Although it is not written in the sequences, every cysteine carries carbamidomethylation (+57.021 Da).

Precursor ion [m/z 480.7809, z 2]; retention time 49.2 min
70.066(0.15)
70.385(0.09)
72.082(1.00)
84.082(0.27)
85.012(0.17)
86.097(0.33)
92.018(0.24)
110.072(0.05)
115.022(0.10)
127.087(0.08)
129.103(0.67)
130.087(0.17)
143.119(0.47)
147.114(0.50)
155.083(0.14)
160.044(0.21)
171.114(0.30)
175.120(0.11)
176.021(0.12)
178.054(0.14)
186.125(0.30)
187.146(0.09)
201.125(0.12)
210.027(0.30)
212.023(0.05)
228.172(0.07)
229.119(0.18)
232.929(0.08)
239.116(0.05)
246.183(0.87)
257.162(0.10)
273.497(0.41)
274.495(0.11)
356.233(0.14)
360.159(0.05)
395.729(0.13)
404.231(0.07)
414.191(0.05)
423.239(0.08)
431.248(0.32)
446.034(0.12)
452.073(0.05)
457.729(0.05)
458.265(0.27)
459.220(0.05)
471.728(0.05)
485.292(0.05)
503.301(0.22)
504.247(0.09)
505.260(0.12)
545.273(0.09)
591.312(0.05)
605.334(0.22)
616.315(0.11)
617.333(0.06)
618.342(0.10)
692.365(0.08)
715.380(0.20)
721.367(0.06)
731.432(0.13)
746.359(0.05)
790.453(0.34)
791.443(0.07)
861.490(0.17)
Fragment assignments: 147.114: y1, 246.183: y2, 458.265: y4, 605.334: y5, 790.453: y7, 395.729: y7²⁺, 861.490: y8, 431.248: y8²⁺, 171.114: b2, 356.233: b4, 503.301: b5, 715.380: b7, 129.103: y1-H2O, 130.087: y1-NH3, 228.172: y2-H2O, 485.292: b5-H2O, 143.119: a2, 186.125: internal GK, 257.162: internal AGK, 360.159: internal FPD, 404.231: internal AGKF, 70.066: imm P, 72.082: imm V, 84.082: imm K-NH3
Candidate peptides:
- VAGKFPDVK	99%
Modified residues: none
Formula: C45H73N11O12
Calculated monoisotopic mass: 959.5440 Da
Precursor mass error: +3.4 ppm
Intensity explained: 60%
Order not shown by the fragments: G3-K4, P6-D7

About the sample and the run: Cleavage enzyme: trypsin. Recorded on Q Exactive.